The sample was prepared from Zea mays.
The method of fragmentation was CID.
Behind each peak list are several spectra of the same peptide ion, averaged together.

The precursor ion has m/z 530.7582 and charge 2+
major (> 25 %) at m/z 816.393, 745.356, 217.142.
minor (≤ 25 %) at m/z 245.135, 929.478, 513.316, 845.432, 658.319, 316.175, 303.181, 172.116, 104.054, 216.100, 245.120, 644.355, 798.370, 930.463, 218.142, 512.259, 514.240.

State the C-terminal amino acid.
R = arginine.

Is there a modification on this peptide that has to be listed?
None to report.

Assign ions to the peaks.
mz,ion
303.18,y2
658.32,y5
745.36,y6
816.39,y7
929.48,y8
245.14,b2
316.18,b3
514.24,b5-18
217.14,a2
104.05,imm(M)
218.14,a2+i

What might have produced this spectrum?
MLASEPEQR
Estimated probability: 99%

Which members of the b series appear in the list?
b2 and b3.